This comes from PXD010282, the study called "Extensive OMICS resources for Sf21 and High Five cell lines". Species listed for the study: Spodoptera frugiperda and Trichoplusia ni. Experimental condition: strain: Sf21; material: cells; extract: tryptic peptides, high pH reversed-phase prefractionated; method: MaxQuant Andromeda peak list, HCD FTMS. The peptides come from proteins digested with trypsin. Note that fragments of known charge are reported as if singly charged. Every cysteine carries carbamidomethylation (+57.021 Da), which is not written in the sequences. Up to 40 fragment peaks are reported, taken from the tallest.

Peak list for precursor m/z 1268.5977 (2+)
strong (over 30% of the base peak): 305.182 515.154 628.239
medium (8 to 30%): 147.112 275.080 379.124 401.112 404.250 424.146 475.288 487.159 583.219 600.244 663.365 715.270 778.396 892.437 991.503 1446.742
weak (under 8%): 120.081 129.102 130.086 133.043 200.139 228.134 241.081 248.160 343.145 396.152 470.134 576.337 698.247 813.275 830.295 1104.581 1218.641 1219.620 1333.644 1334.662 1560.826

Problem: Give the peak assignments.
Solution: 120.081: imm(F), 129.102: y1-18, 130.086: y1-17, 133.043: imm(C(cam)), 147.112: y1, 200.139: internal-NI-28, 228.134: internal-NI, 241.081: b2, 248.160: y2, 275.080: internal-CN, 305.182: y3, 401.112: b3, 404.250: y4, 475.288: y5, 487.159: a4, 515.154: b4, 576.337: y6, 600.244: a5, 628.239: b5, 663.365: y7, 698.247: b6-17, 715.270: b6, 778.396: y8, 813.275: b7-17, 830.295: b7, 892.437: y9, 991.503: y10, 1104.581: y11, 1218.641: y12, 1446.742: y14

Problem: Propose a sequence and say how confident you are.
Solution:
#1 [Gln->pyro-Glu]-QECNISDFILDNLVNDSTAVGTK 99%

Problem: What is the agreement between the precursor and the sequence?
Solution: The theoretical value, m/z 1268.5972, yields a relative error of +0.4 ppm.

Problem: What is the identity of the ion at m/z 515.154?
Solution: The peak at m/z 515.154 is b4: the first 4 residues (QECN), charge 1+.